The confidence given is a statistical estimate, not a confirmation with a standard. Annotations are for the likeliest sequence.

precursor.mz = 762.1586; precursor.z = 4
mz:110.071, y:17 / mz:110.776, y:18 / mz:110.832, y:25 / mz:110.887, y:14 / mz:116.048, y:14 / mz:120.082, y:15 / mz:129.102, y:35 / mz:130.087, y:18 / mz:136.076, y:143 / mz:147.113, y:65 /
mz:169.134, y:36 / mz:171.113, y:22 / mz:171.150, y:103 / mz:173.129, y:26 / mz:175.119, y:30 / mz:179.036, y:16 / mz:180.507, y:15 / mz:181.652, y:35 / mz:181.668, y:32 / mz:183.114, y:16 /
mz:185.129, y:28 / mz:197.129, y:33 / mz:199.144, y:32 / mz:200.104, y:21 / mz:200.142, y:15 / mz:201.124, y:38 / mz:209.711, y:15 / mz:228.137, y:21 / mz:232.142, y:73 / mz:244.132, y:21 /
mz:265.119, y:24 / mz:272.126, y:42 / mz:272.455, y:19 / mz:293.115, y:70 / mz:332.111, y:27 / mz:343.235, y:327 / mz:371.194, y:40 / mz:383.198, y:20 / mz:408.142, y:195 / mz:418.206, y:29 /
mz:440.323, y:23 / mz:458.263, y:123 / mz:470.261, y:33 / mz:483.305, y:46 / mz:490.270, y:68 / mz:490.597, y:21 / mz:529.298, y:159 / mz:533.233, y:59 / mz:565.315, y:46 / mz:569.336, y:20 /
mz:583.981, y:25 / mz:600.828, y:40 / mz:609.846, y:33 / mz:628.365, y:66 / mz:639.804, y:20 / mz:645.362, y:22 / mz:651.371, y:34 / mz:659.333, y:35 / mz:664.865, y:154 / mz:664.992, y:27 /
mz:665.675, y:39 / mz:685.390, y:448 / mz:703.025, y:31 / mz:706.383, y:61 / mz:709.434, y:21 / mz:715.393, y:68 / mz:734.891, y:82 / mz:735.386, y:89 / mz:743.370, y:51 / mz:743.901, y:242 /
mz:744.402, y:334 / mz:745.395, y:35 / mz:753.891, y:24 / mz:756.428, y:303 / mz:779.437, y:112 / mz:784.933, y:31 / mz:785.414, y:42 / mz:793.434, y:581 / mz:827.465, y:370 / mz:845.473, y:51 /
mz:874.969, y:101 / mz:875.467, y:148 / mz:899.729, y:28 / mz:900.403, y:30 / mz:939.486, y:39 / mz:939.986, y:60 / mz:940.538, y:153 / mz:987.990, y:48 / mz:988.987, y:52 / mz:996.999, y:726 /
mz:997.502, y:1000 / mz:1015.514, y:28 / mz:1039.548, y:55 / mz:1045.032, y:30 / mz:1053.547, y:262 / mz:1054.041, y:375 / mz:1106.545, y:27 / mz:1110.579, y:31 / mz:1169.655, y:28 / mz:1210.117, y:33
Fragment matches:
- immonium H, 110.07
- y1-H2O, 129.10
- y1-NH3, 130.09
- immonium Y, 136.08
- y1, 147.11
- int(PV-CO), 169.13
- int(GL), 171.11
- int(LA), 185.13
- int(PV), 197.13
- int(AQ), 200.10
- int(NL), 228.14
- int(YE-CO), 265.12
- int(YE), 293.12
- y3, 343.24
- int(YED), 408.14
- y4, 458.26
- b4, 483.31
- y5, 529.30
- b11++, 565.32
- b12++, 600.83
- y6, 628.37
- b13++, 664.87
- y7, 685.39
- b14-H2O++, 706.38
- b14++, 715.39
- b15-H2O++, 734.89
- b15-NH3++, 735.39
- b15++, 743.90
- b15++ iso1, 744.40
- y8, 756.43
- b16++, 793.43
- y9, 827.47
- b8, 845.47
- b17++, 874.97
- b17++ iso1, 875.47
- b18++, 939.49
- b18++ iso1, 939.99
- y10, 940.54
- b19-H2O++, 987.99
- b19++, 997.00
- b19++ iso1, 997.50
- b20-NH3++, 1045.03
- b20++, 1053.55
- b20++ iso1, 1054.04
Potential peptides:
#1 VRNLPAGHGLNAQTGVYEDLLAAGVADPVK | high, 99%
Modifications: none
Molecular formula: C134H217N39O42
Calculated monoisotopic mass: 3044.6043 Da
Precursor error: +0.3 ppm
Bond coverage: 20 of 29
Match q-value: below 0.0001
Protein: Chaperonin GroEL 2 (groEL2, P9WPE7)
Protein positions: 466-495
Taxon: Mycobacterium tuberculosis
Precursor neutral mass: 3044.605 Da

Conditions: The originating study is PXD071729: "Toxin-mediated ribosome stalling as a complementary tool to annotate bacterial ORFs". The sample was taken from Mycobacterium tuberculosis H37Rv. enzyme=trypsin. Measured on Orbitrap Eclipse.